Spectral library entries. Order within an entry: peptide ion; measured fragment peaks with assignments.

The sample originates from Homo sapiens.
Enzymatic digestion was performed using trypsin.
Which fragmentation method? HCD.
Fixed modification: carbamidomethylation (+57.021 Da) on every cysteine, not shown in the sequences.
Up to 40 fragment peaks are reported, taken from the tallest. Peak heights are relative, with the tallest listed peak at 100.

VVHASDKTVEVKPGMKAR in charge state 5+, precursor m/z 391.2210
166.061/11
167.034/23
171.149/17 a2+
173.129/15 internal TV-CO
173.500/7
175.119/9 y1+
181.109/5 internal HA-CO
201.124/11 internal TV
209.104/15 internal HA
209.140/5 internal VH-CO
220.109/7
228.171/6 internal VK
229.119/7 internal VE
233.166/5
237.135/19 internal VH
246.157/9 y2+
289.639/10
311.652/5
320.657/5
330.187/34 y6++
374.252/9 y3+
394.235/11 y7++
411.164/11 internal HASD
434.734/6
434.989/7
439.242/12
439.493/15
443.770/6 y8++
499.286/15 y9-H2O++
505.293/6 y4+
508.291/14 y9++
539.261/7
539.634/8 y15+++
557.826/15 y10++
562.315/24 y5+
608.351/7 y11++
642.341/6 y6-NH3+
659.368/100 y6+
787.462/9 y7+
886.530/5 y8+
Match confidence: 98%